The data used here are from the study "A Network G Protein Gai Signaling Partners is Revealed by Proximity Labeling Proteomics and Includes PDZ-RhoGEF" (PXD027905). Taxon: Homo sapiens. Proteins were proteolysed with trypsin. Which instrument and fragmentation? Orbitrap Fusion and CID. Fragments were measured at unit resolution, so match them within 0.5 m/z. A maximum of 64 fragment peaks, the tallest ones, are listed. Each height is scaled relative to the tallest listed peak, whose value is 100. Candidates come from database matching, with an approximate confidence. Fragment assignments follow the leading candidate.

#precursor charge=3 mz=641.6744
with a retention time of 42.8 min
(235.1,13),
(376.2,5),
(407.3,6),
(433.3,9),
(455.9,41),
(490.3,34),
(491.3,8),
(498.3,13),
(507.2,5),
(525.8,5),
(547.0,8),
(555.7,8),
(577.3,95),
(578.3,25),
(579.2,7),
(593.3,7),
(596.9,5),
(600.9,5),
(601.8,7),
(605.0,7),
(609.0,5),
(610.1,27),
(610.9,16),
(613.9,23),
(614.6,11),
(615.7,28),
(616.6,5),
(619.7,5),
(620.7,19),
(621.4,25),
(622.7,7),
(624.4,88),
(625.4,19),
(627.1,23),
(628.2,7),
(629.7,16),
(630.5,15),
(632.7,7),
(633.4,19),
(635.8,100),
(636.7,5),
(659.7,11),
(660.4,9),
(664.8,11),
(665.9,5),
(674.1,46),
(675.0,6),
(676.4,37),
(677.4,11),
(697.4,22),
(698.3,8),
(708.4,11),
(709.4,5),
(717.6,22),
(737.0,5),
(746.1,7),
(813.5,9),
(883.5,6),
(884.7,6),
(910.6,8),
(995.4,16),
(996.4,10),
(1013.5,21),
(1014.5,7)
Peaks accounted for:
376.2 → y1
433.3 → y2
490.3 → y3
577.3 → y4
676.4 → y5
813.5 → y6
407.3 → y6²⁺
910.6 → y7
455.9 → y7²⁺
613.9 → y11²⁺
697.4 → b4
1013.5 → b8
507.2 → b8²⁺
555.7 → b9²⁺
624.4 → b10²⁺
674.1 → b11²⁺
717.6 → b12²⁺
746.1 → b13²⁺
525.8 → y9-H2O²⁺
664.8 → b11-H2O²⁺
708.4 → b12-H2O²⁺
737.0 → b13-H2O²⁺
635.8 → precursor-H2O³⁺
491.3 → y3 M+1
578.3 → y4 M+1
677.4 → y5 M+1
698.3 → b4 M+1
1014.5 → b8 M+1
Top hit: [TMT6plex]-NHTDSAGTPHVSGGK[TMT6plex]
Estimated confidence: 99%
Other possibilities: -
Modified residues: a TMT 6/10/11-plex tag on the N-terminus and a TMT 6/10/11-plex tag on K15
Molecular formula: C75[13C]8H133N23[15N]2O27
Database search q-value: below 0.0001
From protein: Sickle tail protein homolog (KIAA1217, Q5T5P2)
Protein positions: 606-620